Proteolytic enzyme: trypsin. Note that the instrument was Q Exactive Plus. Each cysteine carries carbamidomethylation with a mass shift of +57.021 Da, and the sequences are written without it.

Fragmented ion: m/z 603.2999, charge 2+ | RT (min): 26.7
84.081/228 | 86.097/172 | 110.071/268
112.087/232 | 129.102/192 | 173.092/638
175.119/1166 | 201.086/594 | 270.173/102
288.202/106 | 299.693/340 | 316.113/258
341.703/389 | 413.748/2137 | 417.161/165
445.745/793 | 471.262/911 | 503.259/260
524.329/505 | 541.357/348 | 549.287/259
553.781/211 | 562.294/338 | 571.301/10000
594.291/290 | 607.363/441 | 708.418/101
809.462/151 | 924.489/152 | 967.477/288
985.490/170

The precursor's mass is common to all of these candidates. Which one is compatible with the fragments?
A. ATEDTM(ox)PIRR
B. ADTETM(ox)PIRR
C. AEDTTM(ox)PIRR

AEDTTM(ox)PIRR, choice C. Count the b and y ions that match: 4 for A, 3 for B and 7 for C.

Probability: 99%
Interpreted peaks: 86.10: imm L/I; 112.09: imm R-NH3; 173.09: a2; 175.12: y1; 201.09: b2; 316.11: b3; 413.75: y7-CH4SO^2; 417.16: b4; 445.75: y7^2; 471.26: y8-CH4SO^2; 503.26: y8^2; 524.33: y4-NH3; 541.36: y4; 571.30: prec-CH4SO^2; 594.29: prec-H2O^2; 967.48: b9-CH4SO